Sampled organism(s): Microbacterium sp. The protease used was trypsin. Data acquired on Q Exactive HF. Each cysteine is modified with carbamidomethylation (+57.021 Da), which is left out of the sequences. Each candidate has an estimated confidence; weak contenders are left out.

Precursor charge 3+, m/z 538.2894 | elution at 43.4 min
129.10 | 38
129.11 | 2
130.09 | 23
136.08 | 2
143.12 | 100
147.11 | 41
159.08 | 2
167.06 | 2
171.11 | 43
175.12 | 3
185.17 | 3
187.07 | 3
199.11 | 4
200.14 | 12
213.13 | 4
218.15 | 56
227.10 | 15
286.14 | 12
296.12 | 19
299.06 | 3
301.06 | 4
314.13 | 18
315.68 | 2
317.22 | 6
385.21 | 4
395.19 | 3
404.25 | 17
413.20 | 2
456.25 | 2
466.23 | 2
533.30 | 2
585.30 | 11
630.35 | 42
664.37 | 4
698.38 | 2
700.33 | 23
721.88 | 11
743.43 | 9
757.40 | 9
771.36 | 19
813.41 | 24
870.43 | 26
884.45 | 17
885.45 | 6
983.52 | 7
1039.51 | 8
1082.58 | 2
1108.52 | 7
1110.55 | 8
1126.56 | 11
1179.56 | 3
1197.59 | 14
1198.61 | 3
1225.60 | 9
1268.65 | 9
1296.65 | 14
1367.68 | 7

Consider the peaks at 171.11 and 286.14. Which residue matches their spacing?
It works out to 115.03, which fits aspartate (D) (residue mass 115.03).

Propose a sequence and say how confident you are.
* VADALREDIPESVAK	almost certain

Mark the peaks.
y1-H2O 129.10
immonium R 129.11
y1-NH3 130.09
a2 143.12
y1 147.11
internal-AD-CO 159.08
b2 171.11
internal-AD 187.07
internal-PE-CO 199.11
y2-H2O 200.14
y2 218.15
internal-PE 227.10
b3 286.14
internal-PES-H2O 296.12
internal-PES 314.13
y6(2+) 315.68
y3 317.22
y4 404.25
internal-PESV 413.20
y5 533.30
y6 630.35
y12(2+) 664.37
y13(2+) 721.88
y7 743.43
y14(2+) 757.40
b8 870.43
b9 983.52
a12 1268.65
b12 1296.65